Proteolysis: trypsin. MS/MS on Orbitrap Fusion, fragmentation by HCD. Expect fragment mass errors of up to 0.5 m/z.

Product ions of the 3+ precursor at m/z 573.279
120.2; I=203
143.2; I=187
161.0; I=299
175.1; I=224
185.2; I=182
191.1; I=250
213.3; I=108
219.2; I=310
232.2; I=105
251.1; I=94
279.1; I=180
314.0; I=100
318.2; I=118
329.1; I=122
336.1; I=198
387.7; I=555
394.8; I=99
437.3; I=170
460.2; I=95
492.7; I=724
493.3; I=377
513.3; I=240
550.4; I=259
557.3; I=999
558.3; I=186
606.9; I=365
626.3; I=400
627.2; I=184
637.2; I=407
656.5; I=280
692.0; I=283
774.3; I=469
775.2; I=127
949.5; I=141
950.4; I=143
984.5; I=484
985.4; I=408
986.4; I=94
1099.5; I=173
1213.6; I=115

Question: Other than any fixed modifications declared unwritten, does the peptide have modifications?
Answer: None.

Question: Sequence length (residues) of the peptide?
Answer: Number of residues: 15.

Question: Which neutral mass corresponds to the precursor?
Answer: 1716.815 Da, found by subtracting 1.00728 from the m/z and multiplying the difference by 3.

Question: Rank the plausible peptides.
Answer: GMFAVLDPLHAMMER
Certainty: 0.99

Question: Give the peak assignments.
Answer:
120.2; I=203 imm F
143.2; I=187 unassigned
161.0; I=299 a2
175.1; I=224 y1
185.2; I=182 unassigned
191.1; I=250 unassigned
213.3; I=108 unassigned
219.2; I=310 unassigned
232.2; I=105 unassigned
251.1; I=94 unassigned
279.1; I=180 unassigned
314.0; I=100 unassigned
318.2; I=118 unassigned
329.1; I=122 y8³⁺
336.1; I=198 b3
387.7; I=555 y6²⁺
394.8; I=99 unassigned
437.3; I=170 unassigned
460.2; I=95 unassigned
492.7; I=724 y8²⁺
493.3; I=377 unassigned
513.3; I=240 unassigned
550.4; I=259 y9²⁺
557.3; I=999 unassigned
558.3; I=186 unassigned
606.9; I=365 y10²⁺
626.3; I=400 unassigned
627.2; I=184 unassigned
637.2; I=407 y5
656.5; I=280 y11²⁺
692.0; I=283 y12²⁺
774.3; I=469 y6
775.2; I=127 y6 13C
949.5; I=141 unassigned
950.4; I=143 unassigned
984.5; I=484 y8
985.4; I=408 unassigned
986.4; I=94 unassigned
1099.5; I=173 y9
1213.6; I=115 unassigned